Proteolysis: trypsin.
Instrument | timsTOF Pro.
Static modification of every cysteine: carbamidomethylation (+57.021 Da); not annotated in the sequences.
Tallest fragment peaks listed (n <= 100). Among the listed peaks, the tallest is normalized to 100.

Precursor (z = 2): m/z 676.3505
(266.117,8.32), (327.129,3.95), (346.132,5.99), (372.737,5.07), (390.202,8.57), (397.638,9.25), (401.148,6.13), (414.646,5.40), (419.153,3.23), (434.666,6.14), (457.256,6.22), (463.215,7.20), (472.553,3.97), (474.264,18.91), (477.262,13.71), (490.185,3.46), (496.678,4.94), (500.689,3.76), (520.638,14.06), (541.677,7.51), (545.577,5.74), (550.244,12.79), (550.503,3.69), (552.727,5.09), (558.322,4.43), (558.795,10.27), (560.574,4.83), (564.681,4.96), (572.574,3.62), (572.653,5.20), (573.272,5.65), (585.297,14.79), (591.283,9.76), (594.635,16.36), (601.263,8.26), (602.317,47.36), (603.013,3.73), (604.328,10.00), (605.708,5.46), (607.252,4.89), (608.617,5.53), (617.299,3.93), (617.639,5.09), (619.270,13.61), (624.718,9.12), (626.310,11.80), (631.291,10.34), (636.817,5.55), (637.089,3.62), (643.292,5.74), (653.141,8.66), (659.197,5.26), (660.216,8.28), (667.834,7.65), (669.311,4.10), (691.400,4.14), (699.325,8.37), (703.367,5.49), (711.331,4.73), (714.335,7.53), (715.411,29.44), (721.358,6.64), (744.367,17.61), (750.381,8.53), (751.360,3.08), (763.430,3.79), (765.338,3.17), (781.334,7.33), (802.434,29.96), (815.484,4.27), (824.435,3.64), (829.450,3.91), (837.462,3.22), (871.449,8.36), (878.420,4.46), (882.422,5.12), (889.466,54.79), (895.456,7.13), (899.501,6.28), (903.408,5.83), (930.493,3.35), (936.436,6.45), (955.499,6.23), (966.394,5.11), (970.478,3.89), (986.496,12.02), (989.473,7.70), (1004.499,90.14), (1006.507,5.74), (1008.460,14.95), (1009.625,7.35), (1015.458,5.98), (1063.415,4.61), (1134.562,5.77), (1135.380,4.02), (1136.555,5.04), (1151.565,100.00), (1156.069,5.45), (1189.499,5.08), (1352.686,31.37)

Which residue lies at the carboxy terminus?
Arginine, i.e. R.

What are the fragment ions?
474.264 y4; 602.317 y5; 715.411 y6; 802.434 y7; 889.466 y8; 1004.499 y9; 1151.565 y10; 463.215 b4; 550.244 b5; 878.420 b8; 585.297 y5-NH3; 871.449 y8-H2O; 986.496 y9-H2O; 619.270 b6-H2O; 667.834 prec-NH3 2+

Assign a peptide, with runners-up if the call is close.
1. SLFDSSLQGIER - 0.99

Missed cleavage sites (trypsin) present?
There are none.

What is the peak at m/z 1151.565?
The signal at m/z 1151.565 is annotated y10: the last 10 residues (FDSSLQGIER), charge 1+.

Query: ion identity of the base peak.
It is y10 at m/z 1151.565: the last 10 residues (FDSSLQGIER), charge 1+.